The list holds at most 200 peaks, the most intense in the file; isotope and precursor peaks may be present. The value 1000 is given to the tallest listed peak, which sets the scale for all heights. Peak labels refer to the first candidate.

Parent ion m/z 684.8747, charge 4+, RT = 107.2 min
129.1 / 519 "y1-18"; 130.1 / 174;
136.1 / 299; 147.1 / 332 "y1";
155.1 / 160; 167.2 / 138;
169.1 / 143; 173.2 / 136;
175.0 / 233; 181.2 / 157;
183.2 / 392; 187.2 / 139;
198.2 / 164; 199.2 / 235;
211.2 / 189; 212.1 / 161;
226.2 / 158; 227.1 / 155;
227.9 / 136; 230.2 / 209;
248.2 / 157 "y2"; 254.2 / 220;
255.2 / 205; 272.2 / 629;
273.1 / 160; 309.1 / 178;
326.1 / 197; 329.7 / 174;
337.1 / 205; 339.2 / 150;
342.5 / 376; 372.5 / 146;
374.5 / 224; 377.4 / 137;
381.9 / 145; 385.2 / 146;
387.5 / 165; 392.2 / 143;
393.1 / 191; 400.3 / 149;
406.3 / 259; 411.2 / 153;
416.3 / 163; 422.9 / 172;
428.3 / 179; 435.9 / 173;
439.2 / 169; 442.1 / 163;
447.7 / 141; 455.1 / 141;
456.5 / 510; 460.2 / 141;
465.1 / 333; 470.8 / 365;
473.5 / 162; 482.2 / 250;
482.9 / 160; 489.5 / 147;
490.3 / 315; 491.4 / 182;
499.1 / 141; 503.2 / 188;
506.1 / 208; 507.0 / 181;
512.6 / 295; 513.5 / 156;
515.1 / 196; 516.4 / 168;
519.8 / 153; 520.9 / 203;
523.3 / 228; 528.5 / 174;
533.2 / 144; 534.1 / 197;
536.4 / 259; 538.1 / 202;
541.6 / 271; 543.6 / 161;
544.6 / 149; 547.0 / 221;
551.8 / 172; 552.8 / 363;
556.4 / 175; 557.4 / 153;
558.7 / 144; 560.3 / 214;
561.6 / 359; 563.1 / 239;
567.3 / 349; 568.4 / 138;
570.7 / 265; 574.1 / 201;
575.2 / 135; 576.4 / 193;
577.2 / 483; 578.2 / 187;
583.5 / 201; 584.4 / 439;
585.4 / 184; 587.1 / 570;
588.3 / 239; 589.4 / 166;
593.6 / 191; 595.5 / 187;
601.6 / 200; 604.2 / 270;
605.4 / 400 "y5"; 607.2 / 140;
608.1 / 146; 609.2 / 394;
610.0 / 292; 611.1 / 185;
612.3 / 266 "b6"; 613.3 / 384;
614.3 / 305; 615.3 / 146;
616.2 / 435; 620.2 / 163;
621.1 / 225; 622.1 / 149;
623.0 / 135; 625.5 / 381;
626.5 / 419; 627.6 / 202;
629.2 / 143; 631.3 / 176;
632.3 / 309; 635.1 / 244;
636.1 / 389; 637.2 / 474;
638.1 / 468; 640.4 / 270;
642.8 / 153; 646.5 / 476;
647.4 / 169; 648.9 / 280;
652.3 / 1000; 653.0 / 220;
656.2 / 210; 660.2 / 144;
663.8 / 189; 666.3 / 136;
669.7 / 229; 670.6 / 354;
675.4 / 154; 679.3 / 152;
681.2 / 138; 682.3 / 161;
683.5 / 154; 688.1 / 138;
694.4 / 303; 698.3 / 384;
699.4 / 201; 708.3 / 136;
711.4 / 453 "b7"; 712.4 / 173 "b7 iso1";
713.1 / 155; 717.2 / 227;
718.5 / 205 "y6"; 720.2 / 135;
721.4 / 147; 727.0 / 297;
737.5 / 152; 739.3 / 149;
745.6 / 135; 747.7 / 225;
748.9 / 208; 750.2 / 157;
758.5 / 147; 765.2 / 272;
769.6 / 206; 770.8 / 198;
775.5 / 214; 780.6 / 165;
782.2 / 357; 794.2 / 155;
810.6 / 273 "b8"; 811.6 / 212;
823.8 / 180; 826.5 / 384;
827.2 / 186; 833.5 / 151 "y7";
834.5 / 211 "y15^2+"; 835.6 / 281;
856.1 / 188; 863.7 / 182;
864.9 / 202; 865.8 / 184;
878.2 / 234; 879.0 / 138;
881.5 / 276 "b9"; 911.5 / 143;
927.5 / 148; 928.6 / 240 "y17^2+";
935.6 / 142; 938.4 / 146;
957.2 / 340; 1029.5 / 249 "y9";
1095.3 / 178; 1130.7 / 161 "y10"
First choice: LGADRVVVATSSSLLHTPVDLNNETK
How sure: very strong, 99%
Formula: C117H198N34O41
Calculated mass: 2735.4454 Da
Error: +8.9 ppm
Share of listed intensity explained: 9%
Cleavages seen: 12 of 25
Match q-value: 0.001
Protein's organism: Saccharomyces cerevisiae
Observed mass: 2735.470 Da
Stretches of unproven order: L1-V6, T10-S11, S12-H16, P18-V19, N22-E24

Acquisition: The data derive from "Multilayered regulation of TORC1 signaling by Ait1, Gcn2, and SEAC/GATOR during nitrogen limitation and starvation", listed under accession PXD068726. Species: Saccharomyces cerevisiae. The enzyme used for digestion was trypsin. MS used: Orbitrap Fusion Lumos. Fragment tolerance: 0.5 m/z.